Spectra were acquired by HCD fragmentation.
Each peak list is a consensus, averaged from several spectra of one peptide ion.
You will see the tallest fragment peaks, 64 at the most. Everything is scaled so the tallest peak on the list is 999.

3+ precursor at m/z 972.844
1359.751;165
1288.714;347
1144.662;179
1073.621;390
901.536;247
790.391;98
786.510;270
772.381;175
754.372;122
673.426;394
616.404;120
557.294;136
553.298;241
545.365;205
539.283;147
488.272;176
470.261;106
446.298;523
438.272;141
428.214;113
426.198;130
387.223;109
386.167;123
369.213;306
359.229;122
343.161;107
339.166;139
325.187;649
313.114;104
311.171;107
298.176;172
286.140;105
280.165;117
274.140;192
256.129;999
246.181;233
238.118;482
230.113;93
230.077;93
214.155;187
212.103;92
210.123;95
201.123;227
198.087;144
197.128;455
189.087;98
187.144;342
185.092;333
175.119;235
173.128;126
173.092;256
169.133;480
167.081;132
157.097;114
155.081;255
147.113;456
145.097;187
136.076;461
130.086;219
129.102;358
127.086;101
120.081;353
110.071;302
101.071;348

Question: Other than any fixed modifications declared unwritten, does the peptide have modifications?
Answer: Yes, it bears deamidation on N23.

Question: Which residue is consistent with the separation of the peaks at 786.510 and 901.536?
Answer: The residue mass of asparagine (N) with deamidation is 115.027, which matches the gap of 115.026.

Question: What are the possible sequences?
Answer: ATTITSGGTPVQIDNTAGSATAN[+0.9840]LGAVSLVK (0.99)

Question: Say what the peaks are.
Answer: 147.11 y1, 246.18 y2, 446.30 y4, 545.37 y5, 616.40 y6, 673.43 y7, 786.51 y8, 901.54 y9, 1073.62 y11, 1144.66 y12, 1288.71 y14, 1359.75 y15, 173.09 b2, 274.14 b3, 387.22 b4, 488.27 b5, 790.39 b9, 129.10 y1-18, 130.09 y1-17, 155.08 b2-18, 256.13 b3-18, 369.21 b4-18, 470.26 b5-18, 557.29 b6-18, 772.38 b9-18, 145.10 a2, 359.23 a4, 169.13 int. PV-28, 173.13 int. SL-28, 189.09 int. TS, 197.13 int. PV, 201.12 int. SL, 212.10 int. TAG-18, 230.08 int. DN, 230.11 int. TAG, 280.17 int. TPV-18, 286.14 int. N[+0.9840]LG, 298.18 int. TPV, 325.19 int. PVQ, 343.16 int. IDN, 438.27 int. PVQI, 553.30 int. PVQID, 101.07 Q immonium